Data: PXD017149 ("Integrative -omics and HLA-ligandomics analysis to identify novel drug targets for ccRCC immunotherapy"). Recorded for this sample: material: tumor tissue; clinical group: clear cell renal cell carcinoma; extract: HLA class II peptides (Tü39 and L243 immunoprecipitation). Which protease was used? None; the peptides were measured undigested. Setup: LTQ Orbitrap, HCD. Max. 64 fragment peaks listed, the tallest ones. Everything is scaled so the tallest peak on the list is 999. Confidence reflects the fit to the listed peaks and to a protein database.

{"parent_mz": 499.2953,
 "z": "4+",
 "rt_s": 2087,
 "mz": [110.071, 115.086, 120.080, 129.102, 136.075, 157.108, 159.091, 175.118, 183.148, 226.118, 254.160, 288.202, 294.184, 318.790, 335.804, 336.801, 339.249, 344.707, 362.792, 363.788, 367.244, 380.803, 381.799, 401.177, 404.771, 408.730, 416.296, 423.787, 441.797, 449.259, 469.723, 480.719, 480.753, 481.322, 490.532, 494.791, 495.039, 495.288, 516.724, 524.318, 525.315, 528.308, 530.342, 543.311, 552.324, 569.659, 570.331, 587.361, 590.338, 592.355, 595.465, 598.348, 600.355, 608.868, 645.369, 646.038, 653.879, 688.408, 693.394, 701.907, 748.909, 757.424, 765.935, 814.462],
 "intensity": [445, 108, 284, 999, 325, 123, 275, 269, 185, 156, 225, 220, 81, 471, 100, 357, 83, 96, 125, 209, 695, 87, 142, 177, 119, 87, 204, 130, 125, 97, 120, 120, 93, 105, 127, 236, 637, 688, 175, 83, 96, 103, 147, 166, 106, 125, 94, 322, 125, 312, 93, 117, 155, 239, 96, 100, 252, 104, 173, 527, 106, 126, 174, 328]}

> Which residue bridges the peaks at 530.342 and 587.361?
Difference 57.019, in line with glycine (G) (residue mass 57.021).

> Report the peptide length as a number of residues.
Length: 16 residues.

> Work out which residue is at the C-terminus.
R, arginine.

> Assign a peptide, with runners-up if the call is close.
* RPIPQWIRMKTGNKIR 0.99

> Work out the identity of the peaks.
175.118 y1, 288.202 y2, 416.296 y3, 530.342 y4, 587.361 y5, 294.184 y5 2+, 688.408 y6, 344.707 y6 2+, 552.324 y9 2+, 608.868 y10 2+, 701.907 y11 2+, 765.935 y12 2+, 814.462 y13 2+, 543.311 y13 3+, 254.160 b2, 367.244 b3, 592.355 b5, 524.318 b8 2+, 653.879 b10 2+, 569.659 b14 3+, 157.108 y1-H2O, 570.331 y5-NH3, 600.355 y10-NH3 2+, 693.394 y11-NH3 2+, 757.424 y12-NH3 2+, 645.369 b10-NH3 2+, 339.249 a3, 494.791 p-H2O 4+, 495.039 p-NH3 4+, 226.118 int(PQ), 159.091 immonium W, 495.288 p-NH3 4+ iso1

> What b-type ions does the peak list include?
b2, b3, b5, b8, b10 and b14.

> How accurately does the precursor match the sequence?
The deviation from the calculated m/z of 499.2953 is +0.1 ppm.